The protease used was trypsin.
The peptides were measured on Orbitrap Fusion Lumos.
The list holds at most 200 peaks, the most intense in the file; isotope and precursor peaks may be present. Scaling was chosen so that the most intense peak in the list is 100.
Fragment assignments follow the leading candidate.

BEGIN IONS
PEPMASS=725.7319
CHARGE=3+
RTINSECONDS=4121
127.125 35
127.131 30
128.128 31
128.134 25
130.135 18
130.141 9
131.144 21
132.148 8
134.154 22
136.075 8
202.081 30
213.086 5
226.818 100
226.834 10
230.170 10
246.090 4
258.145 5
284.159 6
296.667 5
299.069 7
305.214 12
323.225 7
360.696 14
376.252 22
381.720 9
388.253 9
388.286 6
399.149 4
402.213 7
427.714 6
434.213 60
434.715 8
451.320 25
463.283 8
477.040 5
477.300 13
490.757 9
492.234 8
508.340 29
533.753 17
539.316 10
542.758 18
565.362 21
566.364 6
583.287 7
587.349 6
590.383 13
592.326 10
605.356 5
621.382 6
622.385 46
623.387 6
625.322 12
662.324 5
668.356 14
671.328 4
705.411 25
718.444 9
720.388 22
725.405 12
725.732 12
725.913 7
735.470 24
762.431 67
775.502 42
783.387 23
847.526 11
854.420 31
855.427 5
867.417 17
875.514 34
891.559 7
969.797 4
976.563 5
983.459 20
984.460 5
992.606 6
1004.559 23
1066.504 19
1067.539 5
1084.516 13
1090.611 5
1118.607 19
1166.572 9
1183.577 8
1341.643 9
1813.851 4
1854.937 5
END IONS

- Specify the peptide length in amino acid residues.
  15 residues.

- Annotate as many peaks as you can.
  [(622.385, "y3"), (127.125, "tag reporter"), (128.128, "tag reporter"), (854.420, "b5"), (127.131, "tag reporter"), (508.340, "y2"), (451.320, "y1"), (128.134, "tag reporter"), (735.470, "y4"), (783.387, "b4"), (376.252, "b1"), (134.154, "tag reporter"), (131.144, "tag reporter"), (983.459, "b6"), (1066.504, "b7-18"), (130.135, "tag reporter"), (668.356, "b3"), (1084.516, "b7"), (305.214, "tag ion"), (725.732, "precursor^3+"), (539.316, "b2"), (718.444, "y4-17"), (130.141, "tag reporter"), (1341.643, "b10"), (1183.577, "b8"), (132.148, "tag reporter"), (136.075, "immonium Y"), (891.559, "y6"), (623.387, "y3 isotope"), (992.606, "y7"), (984.460, "b6 isotope"), (258.145, "int VTG"), (855.427, "b5 isotope"), (605.356, "y3-17")]

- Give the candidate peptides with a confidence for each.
  (tmtpro)-AYEDAETVTGVINGK(tmtpro) - 99%

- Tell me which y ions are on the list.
  y1, y2, y3, y4, y6 and y7.

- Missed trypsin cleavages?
  No missed sites.

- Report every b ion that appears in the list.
  b1, b2, b3, b4, b5, b6, b7, b8 and b10.